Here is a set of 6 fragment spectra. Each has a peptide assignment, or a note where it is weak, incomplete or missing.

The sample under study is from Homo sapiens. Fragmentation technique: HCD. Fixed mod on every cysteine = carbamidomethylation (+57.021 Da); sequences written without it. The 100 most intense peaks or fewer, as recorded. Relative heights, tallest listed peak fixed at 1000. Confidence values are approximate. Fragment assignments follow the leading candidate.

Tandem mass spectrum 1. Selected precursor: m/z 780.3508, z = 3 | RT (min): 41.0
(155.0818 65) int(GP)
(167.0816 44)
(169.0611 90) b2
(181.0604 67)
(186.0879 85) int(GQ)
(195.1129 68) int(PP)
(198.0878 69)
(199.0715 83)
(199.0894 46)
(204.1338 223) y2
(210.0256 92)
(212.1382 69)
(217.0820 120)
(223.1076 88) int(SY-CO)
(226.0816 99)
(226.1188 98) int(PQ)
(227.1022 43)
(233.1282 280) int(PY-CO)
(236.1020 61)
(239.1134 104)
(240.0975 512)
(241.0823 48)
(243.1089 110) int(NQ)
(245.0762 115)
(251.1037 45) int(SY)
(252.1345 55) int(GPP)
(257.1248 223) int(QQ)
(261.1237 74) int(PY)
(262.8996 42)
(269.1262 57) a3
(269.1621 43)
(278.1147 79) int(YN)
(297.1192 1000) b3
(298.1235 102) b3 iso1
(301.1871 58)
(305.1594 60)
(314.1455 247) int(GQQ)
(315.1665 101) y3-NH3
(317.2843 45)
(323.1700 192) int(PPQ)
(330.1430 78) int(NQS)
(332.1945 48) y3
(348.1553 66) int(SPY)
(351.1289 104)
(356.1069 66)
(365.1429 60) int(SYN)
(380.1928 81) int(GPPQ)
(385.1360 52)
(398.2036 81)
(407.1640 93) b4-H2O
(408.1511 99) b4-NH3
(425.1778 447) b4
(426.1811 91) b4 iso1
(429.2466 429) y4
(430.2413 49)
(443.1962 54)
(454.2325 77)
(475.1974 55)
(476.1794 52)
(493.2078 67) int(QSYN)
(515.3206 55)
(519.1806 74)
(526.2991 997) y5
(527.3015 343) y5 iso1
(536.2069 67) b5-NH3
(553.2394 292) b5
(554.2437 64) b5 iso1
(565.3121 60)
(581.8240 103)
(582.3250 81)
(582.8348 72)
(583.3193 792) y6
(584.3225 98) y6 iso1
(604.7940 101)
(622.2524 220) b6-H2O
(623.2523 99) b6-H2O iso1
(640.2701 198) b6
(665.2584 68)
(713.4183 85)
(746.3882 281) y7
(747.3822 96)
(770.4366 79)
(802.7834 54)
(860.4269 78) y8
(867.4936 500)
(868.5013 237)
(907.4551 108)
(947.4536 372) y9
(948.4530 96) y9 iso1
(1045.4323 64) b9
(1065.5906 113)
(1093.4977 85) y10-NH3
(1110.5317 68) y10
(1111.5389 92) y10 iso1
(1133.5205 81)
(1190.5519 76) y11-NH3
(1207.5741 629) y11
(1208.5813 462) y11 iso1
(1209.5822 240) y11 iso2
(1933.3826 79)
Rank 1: (pyro)-QGQQQSYNQSPYSNYGPPQGK
Estimated probability: 0.99
PTMs: cyclisation to pyroglutamate on the N-terminus

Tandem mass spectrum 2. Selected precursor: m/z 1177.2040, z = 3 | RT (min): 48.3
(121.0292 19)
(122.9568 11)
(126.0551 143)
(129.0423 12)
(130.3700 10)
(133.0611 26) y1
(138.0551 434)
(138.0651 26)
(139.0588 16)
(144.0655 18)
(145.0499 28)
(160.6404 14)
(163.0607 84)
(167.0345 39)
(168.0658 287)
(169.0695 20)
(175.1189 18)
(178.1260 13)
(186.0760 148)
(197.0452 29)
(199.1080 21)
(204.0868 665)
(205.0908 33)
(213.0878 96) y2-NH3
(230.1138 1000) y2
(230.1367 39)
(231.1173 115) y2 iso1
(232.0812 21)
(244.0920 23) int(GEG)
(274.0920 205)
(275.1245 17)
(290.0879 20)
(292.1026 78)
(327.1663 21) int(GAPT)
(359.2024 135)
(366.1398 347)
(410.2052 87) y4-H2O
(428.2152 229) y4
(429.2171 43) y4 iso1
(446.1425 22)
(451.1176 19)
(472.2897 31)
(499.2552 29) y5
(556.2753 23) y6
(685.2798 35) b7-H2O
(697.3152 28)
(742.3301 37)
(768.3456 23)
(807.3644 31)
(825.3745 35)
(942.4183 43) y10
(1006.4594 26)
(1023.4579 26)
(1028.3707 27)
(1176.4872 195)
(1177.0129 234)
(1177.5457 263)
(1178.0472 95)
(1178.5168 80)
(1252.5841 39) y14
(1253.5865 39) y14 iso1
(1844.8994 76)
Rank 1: DDQGSTVGNGDQHPLGLDEDLLGPGVAEGEGAPTPN with an M+1 precursor
Estimated probability: 0.55
Could also be: DDQGSTVGN(deam)GDQHPLGLDEDLLGPGVAEGEGAPTPN [0.05]

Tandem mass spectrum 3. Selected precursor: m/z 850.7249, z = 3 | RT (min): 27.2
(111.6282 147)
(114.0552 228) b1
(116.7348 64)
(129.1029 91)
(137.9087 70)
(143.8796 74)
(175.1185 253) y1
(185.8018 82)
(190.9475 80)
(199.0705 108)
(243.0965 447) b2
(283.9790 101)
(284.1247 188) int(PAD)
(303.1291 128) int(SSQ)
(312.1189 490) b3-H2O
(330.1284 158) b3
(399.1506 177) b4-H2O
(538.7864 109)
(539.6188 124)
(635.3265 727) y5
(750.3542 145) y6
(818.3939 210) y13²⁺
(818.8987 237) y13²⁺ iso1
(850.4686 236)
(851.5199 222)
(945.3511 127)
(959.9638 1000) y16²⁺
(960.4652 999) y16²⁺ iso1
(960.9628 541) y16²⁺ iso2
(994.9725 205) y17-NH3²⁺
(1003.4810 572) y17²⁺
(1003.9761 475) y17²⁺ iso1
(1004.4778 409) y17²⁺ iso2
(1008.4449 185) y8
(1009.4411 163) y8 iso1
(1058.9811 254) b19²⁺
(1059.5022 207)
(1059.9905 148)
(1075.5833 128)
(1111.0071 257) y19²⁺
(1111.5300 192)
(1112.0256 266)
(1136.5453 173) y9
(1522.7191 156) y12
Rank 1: (ac)-AESSQSPADLEEKKEEDSNMKR
Estimated probability: 0.99
PTMs: acetylation on the N-terminus

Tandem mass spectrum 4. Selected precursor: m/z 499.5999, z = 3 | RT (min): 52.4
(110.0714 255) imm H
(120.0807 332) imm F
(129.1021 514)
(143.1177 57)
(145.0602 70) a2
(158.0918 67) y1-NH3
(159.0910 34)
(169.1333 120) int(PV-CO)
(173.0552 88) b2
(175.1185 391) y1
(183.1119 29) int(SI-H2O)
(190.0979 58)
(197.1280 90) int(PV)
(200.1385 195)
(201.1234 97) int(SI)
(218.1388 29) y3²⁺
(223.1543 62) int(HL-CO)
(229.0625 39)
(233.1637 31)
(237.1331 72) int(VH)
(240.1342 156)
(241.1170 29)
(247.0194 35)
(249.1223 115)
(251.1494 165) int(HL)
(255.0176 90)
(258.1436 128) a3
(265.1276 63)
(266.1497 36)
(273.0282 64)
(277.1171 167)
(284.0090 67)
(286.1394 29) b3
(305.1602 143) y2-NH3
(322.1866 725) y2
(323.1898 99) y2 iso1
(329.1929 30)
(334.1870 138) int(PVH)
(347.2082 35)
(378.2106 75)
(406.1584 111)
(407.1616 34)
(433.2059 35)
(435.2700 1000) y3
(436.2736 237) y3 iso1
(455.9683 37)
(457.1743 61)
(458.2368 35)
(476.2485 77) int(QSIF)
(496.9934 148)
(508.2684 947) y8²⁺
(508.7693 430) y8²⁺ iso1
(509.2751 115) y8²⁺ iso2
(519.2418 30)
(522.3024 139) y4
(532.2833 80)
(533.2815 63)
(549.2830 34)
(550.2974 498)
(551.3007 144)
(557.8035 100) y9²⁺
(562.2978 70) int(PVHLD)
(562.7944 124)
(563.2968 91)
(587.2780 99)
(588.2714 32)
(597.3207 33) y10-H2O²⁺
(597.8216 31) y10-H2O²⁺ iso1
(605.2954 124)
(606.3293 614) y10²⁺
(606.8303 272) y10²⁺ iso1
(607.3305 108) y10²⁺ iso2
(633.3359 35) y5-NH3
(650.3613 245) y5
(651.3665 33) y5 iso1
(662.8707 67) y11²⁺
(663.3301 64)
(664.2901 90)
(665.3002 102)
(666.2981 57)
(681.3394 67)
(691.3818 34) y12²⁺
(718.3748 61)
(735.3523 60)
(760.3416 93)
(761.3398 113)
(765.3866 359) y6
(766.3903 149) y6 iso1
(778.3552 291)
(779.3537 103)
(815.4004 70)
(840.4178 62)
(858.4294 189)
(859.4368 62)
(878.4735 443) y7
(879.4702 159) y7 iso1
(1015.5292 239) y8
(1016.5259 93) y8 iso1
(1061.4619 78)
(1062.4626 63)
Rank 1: N(deam)GLPVHLDQSIFR
Estimated probability: 0.99
PTMs: deamidation on N1

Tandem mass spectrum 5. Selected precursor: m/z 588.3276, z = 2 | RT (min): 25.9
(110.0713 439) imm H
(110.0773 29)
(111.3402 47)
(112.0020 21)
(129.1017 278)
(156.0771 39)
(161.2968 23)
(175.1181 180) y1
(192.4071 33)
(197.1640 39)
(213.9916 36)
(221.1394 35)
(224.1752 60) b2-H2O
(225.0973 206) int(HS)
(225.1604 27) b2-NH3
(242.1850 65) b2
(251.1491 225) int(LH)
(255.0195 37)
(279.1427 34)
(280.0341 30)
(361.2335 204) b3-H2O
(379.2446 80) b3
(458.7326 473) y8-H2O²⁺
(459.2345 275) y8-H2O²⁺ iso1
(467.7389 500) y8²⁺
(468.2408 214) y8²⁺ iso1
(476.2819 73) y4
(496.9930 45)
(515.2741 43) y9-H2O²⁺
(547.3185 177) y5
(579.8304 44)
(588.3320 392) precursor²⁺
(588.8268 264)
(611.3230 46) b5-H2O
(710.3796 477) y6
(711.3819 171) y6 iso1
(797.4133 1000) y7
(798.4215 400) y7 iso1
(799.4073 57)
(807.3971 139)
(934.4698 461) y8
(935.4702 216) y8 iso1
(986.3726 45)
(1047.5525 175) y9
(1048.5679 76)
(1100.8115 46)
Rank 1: KLHSYATSIR
Estimated probability: 0.99
PTMs: none

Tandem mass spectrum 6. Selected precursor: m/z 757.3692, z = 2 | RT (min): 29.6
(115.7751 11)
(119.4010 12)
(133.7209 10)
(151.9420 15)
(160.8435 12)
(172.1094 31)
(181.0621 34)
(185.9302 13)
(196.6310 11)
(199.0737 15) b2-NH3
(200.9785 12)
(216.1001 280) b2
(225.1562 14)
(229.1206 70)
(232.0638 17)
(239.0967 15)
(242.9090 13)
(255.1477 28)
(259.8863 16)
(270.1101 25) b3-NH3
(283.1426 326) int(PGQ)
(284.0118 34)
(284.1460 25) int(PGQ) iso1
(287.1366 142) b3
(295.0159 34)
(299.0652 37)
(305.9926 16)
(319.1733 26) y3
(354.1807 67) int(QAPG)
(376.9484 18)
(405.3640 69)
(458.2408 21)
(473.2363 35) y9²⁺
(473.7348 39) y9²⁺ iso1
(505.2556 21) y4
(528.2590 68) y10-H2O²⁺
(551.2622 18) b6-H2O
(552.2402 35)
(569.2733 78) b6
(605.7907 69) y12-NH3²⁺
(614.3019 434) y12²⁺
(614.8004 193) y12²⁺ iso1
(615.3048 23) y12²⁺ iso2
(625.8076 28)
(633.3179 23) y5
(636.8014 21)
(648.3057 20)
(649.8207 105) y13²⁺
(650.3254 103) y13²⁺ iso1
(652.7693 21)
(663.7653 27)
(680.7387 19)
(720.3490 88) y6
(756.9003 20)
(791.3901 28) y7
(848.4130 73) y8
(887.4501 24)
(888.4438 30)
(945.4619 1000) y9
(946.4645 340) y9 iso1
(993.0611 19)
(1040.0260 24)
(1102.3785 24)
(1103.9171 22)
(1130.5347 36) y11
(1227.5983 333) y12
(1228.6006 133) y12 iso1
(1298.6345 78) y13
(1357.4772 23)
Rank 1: SQAPGQPGASQWGSR
Estimated probability: 0.75
Could also be: QSAGPQGPAQSKSDR [0.10]